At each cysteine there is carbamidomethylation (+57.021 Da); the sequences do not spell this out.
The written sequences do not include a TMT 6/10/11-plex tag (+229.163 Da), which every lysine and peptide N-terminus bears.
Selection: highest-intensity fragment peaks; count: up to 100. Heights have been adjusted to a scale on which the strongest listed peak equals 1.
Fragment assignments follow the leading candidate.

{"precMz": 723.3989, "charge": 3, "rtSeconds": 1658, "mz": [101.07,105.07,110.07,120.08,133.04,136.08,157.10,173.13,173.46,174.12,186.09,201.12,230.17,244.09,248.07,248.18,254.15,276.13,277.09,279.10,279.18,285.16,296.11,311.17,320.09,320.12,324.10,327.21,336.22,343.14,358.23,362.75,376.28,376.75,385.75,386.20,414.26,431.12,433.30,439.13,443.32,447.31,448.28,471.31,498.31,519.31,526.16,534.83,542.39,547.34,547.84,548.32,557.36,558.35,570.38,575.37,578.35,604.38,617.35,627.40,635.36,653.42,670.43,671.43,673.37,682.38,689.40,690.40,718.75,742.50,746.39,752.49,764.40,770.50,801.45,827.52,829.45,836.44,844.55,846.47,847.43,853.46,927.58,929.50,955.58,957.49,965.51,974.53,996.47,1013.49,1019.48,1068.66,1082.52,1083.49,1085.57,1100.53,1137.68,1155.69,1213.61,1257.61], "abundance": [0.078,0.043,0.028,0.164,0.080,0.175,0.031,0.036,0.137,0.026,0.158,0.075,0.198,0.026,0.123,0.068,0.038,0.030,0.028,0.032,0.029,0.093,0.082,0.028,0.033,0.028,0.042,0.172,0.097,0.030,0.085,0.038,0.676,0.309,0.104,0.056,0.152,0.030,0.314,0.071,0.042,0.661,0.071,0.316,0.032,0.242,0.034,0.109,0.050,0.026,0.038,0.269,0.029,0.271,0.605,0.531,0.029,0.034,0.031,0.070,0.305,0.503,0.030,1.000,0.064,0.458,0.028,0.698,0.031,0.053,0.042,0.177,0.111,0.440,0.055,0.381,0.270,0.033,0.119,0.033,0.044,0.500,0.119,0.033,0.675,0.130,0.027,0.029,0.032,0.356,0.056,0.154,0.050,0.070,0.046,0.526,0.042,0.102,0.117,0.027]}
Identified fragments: y1 at 376.28, y2 at 447.31, y3 at 575.37, y4 at 690.40, y5 at 853.46, y6 at 1013.49, y7 at 1100.53, y8 at 1213.61, b2 at 358.23, b3 at 471.31, b4 at 570.38, b5 at 671.43, b6 at 770.50, b7 at 827.52, b8 at 955.58, b9 at 1068.66, b10 at 1155.69, y3-H2O at 557.36, y3-NH3 at 558.35, y4-NH3 at 673.37, y5-NH3 at 836.44, y6-NH3 at 996.47, y7-H2O at 1082.52, y7-NH3 at 1083.49, b5-H2O at 653.42, b6-H2O at 752.49, b10-H2O at 1137.68, a3 at 443.32, a4 at 542.39, a6 at 742.50, a8 at 927.58, internal VG at 157.10, internal VT-CO at 173.13, internal GQ at 186.09, internal VT at 201.12, internal DQ at 244.09, internal SC at 248.07, internal YD at 279.10, internal VGQ at 285.16, internal CY-CO at 296.11, internal CY at 324.10, internal TVGQ at 386.20, internal CYD at 439.13, internal SCYD at 526.16, Imm-Q at 101.07, Imm-C(cam) at 133.04, Imm-Y at 136.08, intact tag at 230.17
Peptide call: GALVTVGQLSCYDQAK [99%]
Modified residues: only the fixed ones
Molecular formula: C89[13C]8H160N22[15N]2O29S
Monoisotopic mass: 2167.1713 Da
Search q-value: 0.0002
Source protein: Mitochondrial dicarboxylate carrier (SLC25A10, Q9UBX3)
Location: 171-186

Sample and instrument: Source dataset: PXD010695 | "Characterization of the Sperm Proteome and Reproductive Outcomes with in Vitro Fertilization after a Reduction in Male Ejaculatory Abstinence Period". The sample comes from Homo sapiens. The sample: material: sperm from semen; clinical group: normal. Peptides were generated by digestion with trypsin. Mass spectrometer Orbitrap Fusion, fragmentation HCD.